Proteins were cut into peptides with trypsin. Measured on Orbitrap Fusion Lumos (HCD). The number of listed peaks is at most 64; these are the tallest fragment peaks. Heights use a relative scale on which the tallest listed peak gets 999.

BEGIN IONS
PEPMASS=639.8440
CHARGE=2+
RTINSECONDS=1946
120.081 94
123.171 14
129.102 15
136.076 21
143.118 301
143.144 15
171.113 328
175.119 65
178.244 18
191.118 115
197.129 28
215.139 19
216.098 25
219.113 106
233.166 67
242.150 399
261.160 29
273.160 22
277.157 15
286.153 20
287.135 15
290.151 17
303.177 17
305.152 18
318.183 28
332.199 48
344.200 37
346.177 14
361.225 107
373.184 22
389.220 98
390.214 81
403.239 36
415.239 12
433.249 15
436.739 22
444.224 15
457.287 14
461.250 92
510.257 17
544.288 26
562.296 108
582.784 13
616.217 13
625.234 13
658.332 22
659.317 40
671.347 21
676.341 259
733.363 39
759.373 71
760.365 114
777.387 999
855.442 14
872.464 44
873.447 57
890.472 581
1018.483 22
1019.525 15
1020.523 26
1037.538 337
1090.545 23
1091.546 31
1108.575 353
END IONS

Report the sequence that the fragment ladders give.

Since the precursor at m/z 639.8440 has charge 2+, its neutral mass is 1277.673 Da.

The y series is read from the C-terminus and starts from water plus a proton (19.018):
y1 175.119: +156.101 = R
y2 303.177: +128.058 = Q
y3 390.214: +87.037 = S
y4 461.250: +71.036 = A
y5 562.296: +101.046 = T
y6 676.341: +114.045 = N
y7 777.387: +101.046 = T
y8 890.472: +113.085 = L/I
y9 1037.538: +147.066 = F
y10 1108.575: +71.037 = A
Last y -> MH+ (whole peptide): 170.11 = a gap that may be A + V, or G + L/I (this step gives no order)

b series from the N-terminal end, starting value H+ (1.007):
b2 171.113: +170.106 = a gap that may be A + V, or G + L/I (this step gives no order)
b3 242.150: +71.037 = A
b4 389.220: +147.070 = F

What the steps support is (170.106 Da)AFLTNTASQR; they leave the rest open. Leu and Ile weigh the same, so both are written L.

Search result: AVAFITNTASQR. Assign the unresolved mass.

The gap of 170.106 is AV, calculated 170.106.
The whole peptide comes to 1277.673 Da, against 1277.673 measured.

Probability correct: 0.99
What each peak is: 120.081 -> imm(F), 143.118 -> a2, 171.113 -> b2, 175.119 -> y1, 191.118 -> internal-AF-CO, 197.129 -> internal-IT-H2O, 215.139 -> internal-IT, 216.098 -> internal-TN, 219.113 -> internal-AF, 233.166 -> internal-FI-CO, 242.150 -> b3, 261.160 -> internal-FI, 286.153 -> y2-NH3, 287.135 -> internal-NTA, 303.177 -> y2, 318.183 -> internal-VAF, 332.199 -> internal-AFI, 361.225 -> a4, 373.184 -> y3-NH3, 389.220 -> b4, 390.214 -> y3, 433.249 -> internal-AFIT, 436.739 -> y8-H2O++, 444.224 -> y4-NH3, 461.250 -> y4, 544.288 -> y5-H2O, 562.296 -> y5, 658.332 -> y6-H2O, 659.317 -> y6-NH3, 676.341 -> y6, 759.373 -> y7-H2O, 760.365 -> y7-NH3, 777.387 -> y7, 872.464 -> b9-NH3, 873.447 -> y8-NH3, 890.472 -> y8, 1019.525 -> y9-H2O, 1020.523 -> y9-NH3, 1037.538 -> y9, 1091.546 -> y10-NH3, 1108.575 -> y10